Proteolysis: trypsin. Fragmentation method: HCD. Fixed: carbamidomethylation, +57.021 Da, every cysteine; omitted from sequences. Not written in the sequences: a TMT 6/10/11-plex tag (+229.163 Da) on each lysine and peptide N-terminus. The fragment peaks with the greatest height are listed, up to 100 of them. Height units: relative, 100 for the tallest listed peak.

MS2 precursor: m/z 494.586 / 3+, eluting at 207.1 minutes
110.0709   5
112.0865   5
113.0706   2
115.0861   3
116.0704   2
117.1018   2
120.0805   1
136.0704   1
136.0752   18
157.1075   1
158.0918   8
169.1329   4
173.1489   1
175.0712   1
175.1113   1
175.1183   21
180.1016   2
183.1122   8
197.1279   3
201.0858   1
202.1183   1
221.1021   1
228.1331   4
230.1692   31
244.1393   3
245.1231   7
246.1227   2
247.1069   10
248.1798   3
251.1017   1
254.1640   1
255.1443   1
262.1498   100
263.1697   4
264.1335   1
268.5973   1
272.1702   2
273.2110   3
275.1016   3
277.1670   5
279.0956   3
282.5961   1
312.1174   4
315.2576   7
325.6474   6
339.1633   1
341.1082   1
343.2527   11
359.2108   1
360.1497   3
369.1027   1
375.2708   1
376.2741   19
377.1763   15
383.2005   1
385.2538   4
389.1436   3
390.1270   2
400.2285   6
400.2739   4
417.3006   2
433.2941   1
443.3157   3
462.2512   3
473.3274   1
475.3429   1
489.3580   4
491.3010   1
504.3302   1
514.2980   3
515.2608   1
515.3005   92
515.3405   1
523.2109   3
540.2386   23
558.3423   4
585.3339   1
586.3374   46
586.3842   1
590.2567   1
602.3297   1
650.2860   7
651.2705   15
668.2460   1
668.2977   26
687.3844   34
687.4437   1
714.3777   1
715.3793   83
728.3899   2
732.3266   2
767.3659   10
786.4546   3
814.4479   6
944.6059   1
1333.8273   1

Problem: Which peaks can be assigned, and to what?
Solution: y1 +R = 175.1183, y2 +S = 262.1498, y3 +D = 377.1763, y4 +Y = 540.2386, y5 +Q = 668.2977, y6 +V = 767.3659, b1 +I = 343.2527, b2 +G = 400.2739, b3 +D = 515.3005, b4 +A = 586.3374, b5 +E = 715.3793, b6 +V = 814.4479, y1-H2O = 157.1075, y1-NH3 = 158.0918, y2-H2O = 244.1393, y2-NH3 = 245.1231, y3-NH3 = 360.1497, y4-NH3 = 523.2109, y5-H2O = 650.2860, y5-NH3 = 651.2705, y5-H2O++ = 325.6474, a1 = 315.2576, a4 = 558.3423, a5 = 687.3844, a6 = 786.4546, internal AE = 201.0858, internal VQ = 228.1331, internal YD-CO = 251.1017, internal YD = 279.0956, immonium R-NH3 = 112.0865, immonium Y = 136.0752, intact tag = 230.1692

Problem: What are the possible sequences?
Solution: IGDAEVQYDSR
Match probability: 99%
Also possible: none

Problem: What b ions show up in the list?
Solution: b1, b2, b3, b4, b5 and b6.